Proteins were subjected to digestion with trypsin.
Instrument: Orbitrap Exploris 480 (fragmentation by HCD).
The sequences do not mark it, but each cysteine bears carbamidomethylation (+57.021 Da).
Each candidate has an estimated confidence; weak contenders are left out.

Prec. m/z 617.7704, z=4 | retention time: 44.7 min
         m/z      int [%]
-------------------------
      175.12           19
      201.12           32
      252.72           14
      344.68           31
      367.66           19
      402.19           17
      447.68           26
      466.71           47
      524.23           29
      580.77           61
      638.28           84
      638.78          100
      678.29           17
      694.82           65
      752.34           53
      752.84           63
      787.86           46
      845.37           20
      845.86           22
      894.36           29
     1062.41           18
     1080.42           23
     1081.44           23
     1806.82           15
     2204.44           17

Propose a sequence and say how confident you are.
YERDNTDADLDLDEDNNRER
Probability correct: 99%

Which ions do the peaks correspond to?
638.78 (y10^2 isotope) | 638.28 (y10^2) | 694.82 (y11^2) | 752.84 (y12^2 isotope) | 580.77 (y9^2) | 752.34 (y12^2) | 466.71 (y7^2) | 787.86 (y13^2) | 344.68 (y5^2) | 524.23 (y8^2) | 894.36 (b7) | 447.68 (b7^2) | 1080.42 (b9) | 845.37 (y14^2) | 175.12 (y1) | 1062.41 (b9-H2O) | 678.29 (b5) | 402.19 (y6^2)

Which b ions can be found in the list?
b5, b7 and b9.

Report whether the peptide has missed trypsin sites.
Yes, 2: after R3 and R18.